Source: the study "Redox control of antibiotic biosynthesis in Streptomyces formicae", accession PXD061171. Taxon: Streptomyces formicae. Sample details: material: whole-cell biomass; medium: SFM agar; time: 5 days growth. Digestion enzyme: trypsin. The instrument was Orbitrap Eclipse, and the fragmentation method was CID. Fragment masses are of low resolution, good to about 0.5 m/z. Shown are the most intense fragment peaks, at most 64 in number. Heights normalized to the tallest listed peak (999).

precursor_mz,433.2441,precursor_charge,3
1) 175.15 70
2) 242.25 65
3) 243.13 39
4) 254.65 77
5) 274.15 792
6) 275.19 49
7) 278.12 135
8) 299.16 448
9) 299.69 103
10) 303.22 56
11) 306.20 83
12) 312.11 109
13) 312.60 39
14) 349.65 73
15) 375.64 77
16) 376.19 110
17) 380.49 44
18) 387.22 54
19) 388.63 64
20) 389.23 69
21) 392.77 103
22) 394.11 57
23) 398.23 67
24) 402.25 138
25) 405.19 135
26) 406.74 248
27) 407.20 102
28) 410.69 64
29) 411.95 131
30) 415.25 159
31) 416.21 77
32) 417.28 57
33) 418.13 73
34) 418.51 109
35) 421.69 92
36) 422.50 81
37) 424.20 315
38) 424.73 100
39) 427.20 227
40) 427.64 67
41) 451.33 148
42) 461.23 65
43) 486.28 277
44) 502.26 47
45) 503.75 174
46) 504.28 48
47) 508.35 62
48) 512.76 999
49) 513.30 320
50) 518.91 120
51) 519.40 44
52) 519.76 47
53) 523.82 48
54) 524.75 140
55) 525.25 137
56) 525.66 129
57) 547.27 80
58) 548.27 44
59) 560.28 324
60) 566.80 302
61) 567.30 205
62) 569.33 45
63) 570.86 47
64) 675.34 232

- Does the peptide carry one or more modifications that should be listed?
  Yes, it has a TMTpro tag on the N-terminus.

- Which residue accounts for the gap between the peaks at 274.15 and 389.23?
  The separation is 115.08, consistent with aspartate (D) at residue mass 115.03.

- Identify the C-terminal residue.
  Arginine, written R.

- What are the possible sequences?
  (tmtpro)-GVVDHPDVR (confident)

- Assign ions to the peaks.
  - y_1, 175.15
- y_2, 274.15
- y_3, 389.23
- y_4, 486.28
- y_5²⁺, 312.11
- b_2, 461.23
- b_3, 560.28
- b_4, 675.34
- b_5²⁺, 406.74
- b_7²⁺, 512.76
- b_7-H2O²⁺, 503.75

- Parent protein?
  SAM-dependent methyltransferase (KY5_7753, A0A291QM27), residues 136 to 144.

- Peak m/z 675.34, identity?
  That's b_4 at m/z 675.34, in other words the first 4 residues (GVVD), charge 1+.

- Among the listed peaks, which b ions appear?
  b2, b3, b4, b5 and b7.

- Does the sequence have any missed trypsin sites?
  No.